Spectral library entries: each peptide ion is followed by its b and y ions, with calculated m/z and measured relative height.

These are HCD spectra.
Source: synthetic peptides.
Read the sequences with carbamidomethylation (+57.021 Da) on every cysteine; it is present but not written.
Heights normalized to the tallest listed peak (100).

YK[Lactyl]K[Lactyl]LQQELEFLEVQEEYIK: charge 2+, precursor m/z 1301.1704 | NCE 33
- 147.113 = 8 [y1]
- 364.187 = 66 [b2]
- 423.260 = 15 [y3]
- 564.303 = 100 [b3]
- 677.387 = 25 [b4]
- 681.345 = 19 [y5]
- 809.404 = 32 [y6]
- 908.472 = 22 [y7]
- 933.504 = 9 [b6]
- 1037.515 = 29 [y8]
- 1150.599 = 23 [y9]
- 1297.667 = 26 [y10]
- 1426.710 = 20 [y11]
- 1539.794 = 19 [y12]
- 1668.837 = 14 [y13]

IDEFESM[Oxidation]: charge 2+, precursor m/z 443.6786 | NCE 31
- 166.053 = 100 [y1]
- 229.118 = 56 [b2]
- 253.085 = 82 [y2]
- 358.161 = 36 [b3]
- 382.128 = 7 [y3]
- 505.229 = 8 [b4]
- 529.196 = 8 [y4]
- 634.272 = 10 [b5]
- 658.239 = 1 [y5]
- 721.304 = 3 [b6]
- 773.266 = 1 [y6]

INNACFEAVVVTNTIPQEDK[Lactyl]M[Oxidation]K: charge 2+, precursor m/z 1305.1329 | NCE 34
- 147.113 = 11 [y1]
- 228.134 = 16 [b2]
- 342.177 = 11 [b3]
- 494.264 = 11 [y3]
- 609.291 = 15 [y4]
- 963.445 = 100 [y7]
- 1076.529 = 13 [y8]
- 1491.736 = 13 [y12]

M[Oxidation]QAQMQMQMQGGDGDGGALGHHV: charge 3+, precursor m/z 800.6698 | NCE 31
- 118.086 = 1 [y1]
- 255.145 = 62 [y2]
- 276.101 = 72 [b2]
- 281.658 = 4 [y5++]
- 317.177 = 1 [y6++]
- 345.688 = 5 [y7++]
- 347.138 = 52 [b3]
- 374.198 = 19 [y8++]
- 392.204 = 29 [y3]
- 431.712 = 3 [y9++]
- 449.226 = 56 [y4]
- 460.223 = 17 [y10++]
- 475.197 = 56 [b4]
- 517.736 = 8 [y11++]
- 546.247 = 10 [y12++]
- 562.310 = 25 [y5]
- 574.758 = 11 [y13++]
- 606.237 = 40 [b5]
- 633.347 = 17 [y6]
- 638.787 = 5 [y14++]
- 690.368 = 12 [y7]
- 704.307 = 10 [y15++]
- 734.296 = 71 [b6]
- 747.390 = 59 [y8]
- 768.336 = 4 [y16++]
- 833.857 = 3 [y17++]
- 862.417 = 8 [y9]
- 865.336 = 25 [b7]
- 897.886 = 3 [y18++]
- 919.438 = 45 [y10]
- 963.406 = 5 [y19++]
- 993.395 = 20 [b8]
- 1027.435 = 3 [y20++]
- 1034.465 = 20 [y11]
- 1062.954 = 4 [y21++]
- 1091.486 = 30 [y12]
- 1124.436 = 8 [b9]
- 1148.508 = 100 [y13]
- 1252.494 = 1 [b10]
- 1276.567 = 8 [y14]
- 1366.537 = 1 [b12]
- 1407.607 = 24 [y15]
- 1535.666 = 1 [y16]
- 1666.706 = 3 [y17]
- 1794.765 = 1 [y18]

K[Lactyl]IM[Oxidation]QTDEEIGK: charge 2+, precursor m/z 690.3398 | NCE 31
- 147.113 = 2 [y1]
- 204.134 = 3 [y2]
- 288.155 = 1 [y5++]
- 314.207 = 3 [b2]
- 317.218 = 1 [y3]
- 345.678 = 1 [b5++]
- 396.193 = 1 [y7++]
- 403.192 = 1 [b6++]
- 461.243 = 1 [b3]
- 533.740 = 1 [y9++]
- 575.304 = 2 [y5]
- 589.301 = 1 [b4]
- 590.282 = 1 [y10++]
- 690.330 = 100 [y6]
- 690.349 = 100 [b5]
- 791.378 = 1 [y7]
- 919.437 = 1 [y8]
- 934.419 = 1 [b7]
- 1063.461 = 1 [b8]
- 1066.472 = 3 [y9]
- 1176.545 = 1 [b9]
- 1179.556 = 1 [y10]

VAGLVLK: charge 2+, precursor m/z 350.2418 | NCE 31
- 147.113 = 47 [y1]
- 171.113 = 58 [b2]
- 228.134 = 12 [b3]
- 236.678 = 1 [y4++]
- 260.197 = 76 [y2]
- 341.218 = 8 [b4]
- 359.265 = 1 [y3]
- 440.287 = 48 [b5]
- 472.349 = 8 [y4]
- 529.371 = 100 [y5]
- 553.371 = 1 [b6]